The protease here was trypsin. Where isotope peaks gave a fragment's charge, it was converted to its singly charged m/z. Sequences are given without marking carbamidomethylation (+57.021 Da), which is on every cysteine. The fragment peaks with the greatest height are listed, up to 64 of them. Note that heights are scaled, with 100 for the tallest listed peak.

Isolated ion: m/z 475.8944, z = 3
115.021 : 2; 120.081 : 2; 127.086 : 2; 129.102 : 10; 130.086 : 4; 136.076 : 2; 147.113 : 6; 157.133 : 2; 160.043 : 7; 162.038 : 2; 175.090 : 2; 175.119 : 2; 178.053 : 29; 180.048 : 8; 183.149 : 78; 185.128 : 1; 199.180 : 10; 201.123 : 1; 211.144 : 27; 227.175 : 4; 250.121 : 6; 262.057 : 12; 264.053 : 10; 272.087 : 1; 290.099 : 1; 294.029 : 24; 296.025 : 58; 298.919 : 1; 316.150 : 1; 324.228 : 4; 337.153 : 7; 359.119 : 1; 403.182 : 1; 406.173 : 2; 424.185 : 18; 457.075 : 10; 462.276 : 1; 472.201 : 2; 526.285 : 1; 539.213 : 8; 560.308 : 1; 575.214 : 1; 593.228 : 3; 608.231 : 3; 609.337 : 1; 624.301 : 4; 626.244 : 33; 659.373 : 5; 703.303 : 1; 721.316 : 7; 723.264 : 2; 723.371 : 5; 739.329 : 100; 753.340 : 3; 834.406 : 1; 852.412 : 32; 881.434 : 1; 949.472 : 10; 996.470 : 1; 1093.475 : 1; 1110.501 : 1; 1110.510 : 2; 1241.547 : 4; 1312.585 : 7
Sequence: IAMNDKEYDQAK
Estimated probability: 90%
Calculated mass: 1424.6606 Da
Share of listed intensity explained: 9%
Observed mass: 1424.661 Da
Labelled peaks: 129.102: y_1-H2O; 130.086: y_1-NH3; 136.076: imm(Y); 147.113: y_1; 157.133: a_2; 185.128: b_2; 201.123: y_2-NH3; 624.301: y_5; 753.340: y_6; 881.434: y_7; 996.470: y_8; 1093.475: y_9-NH3; 1110.510: y_9; 1241.547: y_10; 1312.585: y_11